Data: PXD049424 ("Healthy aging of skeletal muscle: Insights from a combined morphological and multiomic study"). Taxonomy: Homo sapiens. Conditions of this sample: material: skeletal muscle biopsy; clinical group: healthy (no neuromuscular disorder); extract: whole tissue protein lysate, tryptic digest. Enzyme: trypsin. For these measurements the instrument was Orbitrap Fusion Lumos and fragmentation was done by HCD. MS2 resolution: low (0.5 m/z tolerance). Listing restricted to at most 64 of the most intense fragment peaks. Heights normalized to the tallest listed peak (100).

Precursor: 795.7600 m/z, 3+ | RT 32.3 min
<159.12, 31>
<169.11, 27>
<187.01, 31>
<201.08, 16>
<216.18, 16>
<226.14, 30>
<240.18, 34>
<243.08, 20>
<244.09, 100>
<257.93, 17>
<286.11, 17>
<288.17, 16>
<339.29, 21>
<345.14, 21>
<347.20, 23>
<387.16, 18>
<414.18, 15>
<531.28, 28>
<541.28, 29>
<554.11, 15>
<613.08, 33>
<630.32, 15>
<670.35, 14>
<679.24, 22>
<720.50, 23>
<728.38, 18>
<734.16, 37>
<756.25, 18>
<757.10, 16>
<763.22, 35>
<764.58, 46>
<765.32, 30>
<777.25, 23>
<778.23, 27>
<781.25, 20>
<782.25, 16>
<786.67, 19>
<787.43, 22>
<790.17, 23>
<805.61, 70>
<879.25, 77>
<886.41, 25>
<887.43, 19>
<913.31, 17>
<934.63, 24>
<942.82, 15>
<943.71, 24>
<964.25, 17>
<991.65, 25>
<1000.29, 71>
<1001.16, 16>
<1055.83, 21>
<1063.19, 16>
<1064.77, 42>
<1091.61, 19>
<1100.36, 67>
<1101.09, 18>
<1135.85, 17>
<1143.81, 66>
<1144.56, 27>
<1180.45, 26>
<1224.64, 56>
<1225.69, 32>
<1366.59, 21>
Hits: {"VSAENQFGISKPLKSEEPVTPK": 0.99}
PTMs: none; Molecular formula: C106H173N27O35; Calculated monoisotopic mass: 2384.2587 Da; Precursor mass error: -0.2 ppm; Precursor neutral mass: 2384.258 Da; Residues the ladder does not order: S10-K11, L13-K14, S15-E16, P18-V19, P21-K22
Marked peaks:
<159.12, 31> <a2>
<169.11, 27> <b2-18>
<187.01, 31> <b2>
<201.08, 16> <unknown>
<216.18, 16> <unknown>
<226.14, 30> <y2-18>
<240.18, 34> <b3-18>
<243.08, 20> <unknown>
<244.09, 100> <y2>
<257.93, 17> <b3>
<286.11, 17> <unknown>
<288.17, 16> <unknown>
<339.29, 21> <unknown>
<345.14, 21> <y3>
<347.20, 23> <unknown>
<387.16, 18> <b4>
<414.18, 15> <unknown>
<531.28, 28> <unknown>
<541.28, 29> <y5>
<554.11, 15> <unknown>
<613.08, 33> <y11^2+>
<630.32, 15> <b12^2+>
<670.35, 14> <y6>
<679.24, 22> <unknown>
<720.50, 23> <y13^2+>
<728.38, 18> <unknown>
<734.16, 37> <y20^3+>
<756.25, 18> <unknown>
<757.10, 16> <unknown>
<763.22, 35> <unknown>
<764.58, 46> <unknown>
<765.32, 30> <unknown>
<777.25, 23> <y14^2+>
<778.23, 27> <unknown>
<781.25, 20> <unknown>
<782.25, 16> <unknown>
<786.67, 19> <unknown>
<787.43, 22> <unknown>
<790.17, 23> <unknown>
<805.61, 70> <y15^2+>
<879.25, 77> <y16^2+>
<886.41, 25> <y8>
<887.43, 19> <unknown>
<913.31, 17> <unknown>
<934.63, 24> <unknown>
<942.82, 15> <y17^2+>
<943.71, 24> <unknown>
<964.25, 17> <unknown>
<991.65, 25> <unknown>
<1000.29, 71> <y18^2+>
<1001.16, 16> <unknown>
<1055.83, 21> <unknown>
<1063.19, 16> <unknown>
<1064.77, 42> <y19^2+>
<1091.61, 19> <unknown>
<1100.36, 67> <y20^2+>
<1101.09, 18> <unknown>
<1135.85, 17> <unknown>
<1143.81, 66> <y21^2+>
<1144.56, 27> <unknown>
<1180.45, 26> <unknown>
<1224.64, 56> <y11>
<1225.69, 32> <y11 isotope>
<1366.59, 21> <unknown>